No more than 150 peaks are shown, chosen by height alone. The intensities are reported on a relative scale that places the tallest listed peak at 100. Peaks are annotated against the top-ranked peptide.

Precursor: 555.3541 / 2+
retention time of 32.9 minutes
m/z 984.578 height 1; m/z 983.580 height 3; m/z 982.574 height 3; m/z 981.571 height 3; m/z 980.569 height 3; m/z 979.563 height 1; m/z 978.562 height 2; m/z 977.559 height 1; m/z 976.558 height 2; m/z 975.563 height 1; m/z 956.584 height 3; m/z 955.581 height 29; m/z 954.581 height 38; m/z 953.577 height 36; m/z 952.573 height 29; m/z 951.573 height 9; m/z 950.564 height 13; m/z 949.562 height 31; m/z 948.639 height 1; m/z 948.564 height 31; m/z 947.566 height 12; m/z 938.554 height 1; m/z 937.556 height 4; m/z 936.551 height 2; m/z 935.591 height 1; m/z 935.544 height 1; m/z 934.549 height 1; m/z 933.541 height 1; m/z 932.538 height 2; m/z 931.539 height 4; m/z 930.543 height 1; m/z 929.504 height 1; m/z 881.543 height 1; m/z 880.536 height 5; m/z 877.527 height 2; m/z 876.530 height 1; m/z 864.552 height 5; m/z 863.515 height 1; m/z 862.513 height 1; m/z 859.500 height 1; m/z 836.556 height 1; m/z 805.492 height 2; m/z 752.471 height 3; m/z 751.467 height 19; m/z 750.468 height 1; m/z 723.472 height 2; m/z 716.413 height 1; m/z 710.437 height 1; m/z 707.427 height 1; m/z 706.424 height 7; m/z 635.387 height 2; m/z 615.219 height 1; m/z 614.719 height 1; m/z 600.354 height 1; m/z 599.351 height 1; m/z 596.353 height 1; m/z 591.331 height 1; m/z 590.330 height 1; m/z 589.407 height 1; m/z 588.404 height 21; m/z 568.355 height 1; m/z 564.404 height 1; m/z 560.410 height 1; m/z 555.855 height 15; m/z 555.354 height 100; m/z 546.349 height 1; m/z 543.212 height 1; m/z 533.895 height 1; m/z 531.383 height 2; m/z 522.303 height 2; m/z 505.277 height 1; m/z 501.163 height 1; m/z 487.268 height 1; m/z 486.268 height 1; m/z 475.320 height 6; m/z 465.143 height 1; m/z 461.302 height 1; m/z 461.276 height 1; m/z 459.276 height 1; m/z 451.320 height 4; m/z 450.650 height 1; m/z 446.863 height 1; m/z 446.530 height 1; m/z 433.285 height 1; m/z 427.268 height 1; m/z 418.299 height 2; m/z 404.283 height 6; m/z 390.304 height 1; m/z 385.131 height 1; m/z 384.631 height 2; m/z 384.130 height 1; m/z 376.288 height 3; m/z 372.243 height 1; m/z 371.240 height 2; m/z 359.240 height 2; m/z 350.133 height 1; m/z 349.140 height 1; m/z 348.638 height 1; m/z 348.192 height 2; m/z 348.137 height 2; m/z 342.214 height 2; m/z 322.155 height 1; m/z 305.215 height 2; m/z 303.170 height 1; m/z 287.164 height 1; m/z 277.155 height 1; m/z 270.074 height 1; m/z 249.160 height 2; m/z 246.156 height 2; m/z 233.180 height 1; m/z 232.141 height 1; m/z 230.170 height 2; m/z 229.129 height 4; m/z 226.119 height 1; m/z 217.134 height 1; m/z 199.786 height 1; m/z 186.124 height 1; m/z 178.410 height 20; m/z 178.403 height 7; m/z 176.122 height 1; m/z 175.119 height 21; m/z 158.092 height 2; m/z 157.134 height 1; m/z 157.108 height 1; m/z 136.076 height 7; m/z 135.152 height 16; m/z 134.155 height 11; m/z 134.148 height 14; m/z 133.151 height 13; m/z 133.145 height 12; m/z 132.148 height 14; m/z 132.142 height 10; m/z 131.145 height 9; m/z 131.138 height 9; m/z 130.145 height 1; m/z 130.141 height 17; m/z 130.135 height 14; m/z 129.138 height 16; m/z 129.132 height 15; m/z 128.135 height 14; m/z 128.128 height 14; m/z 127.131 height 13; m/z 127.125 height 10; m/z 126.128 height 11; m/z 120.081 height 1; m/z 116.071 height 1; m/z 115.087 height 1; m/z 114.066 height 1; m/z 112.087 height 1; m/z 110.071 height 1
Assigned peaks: 175.119 = y1, 246.156 = y2, 359.240 = y3, 522.303 = y4, 635.387 = y5, 706.424 = y6, 404.283 = b1, 475.320 = b2, 588.404 = b3, 751.467 = b4, 864.552 = b5, 935.591 = b6, 157.108 = y1-18, 158.092 = y1-17, 229.129 = y2-17, 342.214 = y3-17, 505.277 = y4-17, 376.288 = a1, 560.410 = a3, 723.472 = a4, 836.556 = a5, 546.349 = precursor-18(2+), 555.354 = precursor(2+), 348.192 = int(ALY), 461.276 = int(ALYI), 112.087 = imm R-17, 136.076 = imm Y, 305.215 = whole tag, 126.128 = reporter, 127.125 = reporter, 127.131 = reporter, 128.128 = reporter, 128.135 = reporter, 129.132 = reporter, 129.138 = reporter, 130.135 = reporter, 130.141 = reporter, 130.145 = reporter, 131.138 = reporter, 131.145 = reporter, 132.142 = reporter, 132.148 = reporter, 133.145 = reporter, 133.151 = reporter, 134.148 = reporter, 134.155 = reporter, 135.152 = reporter, 176.122 = y1+i, 555.855 = precursor(2+)+i, 589.407 = b3+i, 707.427 = y6+i, 752.471 = b4+i
Sequence: (+304.21)-VALYIAR [99%]
Share of listed intensity explained: 57% | Species: Homo sapiens | Order not shown by the fragments: none

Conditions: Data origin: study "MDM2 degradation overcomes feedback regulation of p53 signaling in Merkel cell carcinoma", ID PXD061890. The sample was sourced from Homo sapiens. Proteins were proteolysed with trypsin. Instrument = Orbitrap Fusion Lumos; fragmentation = HCD.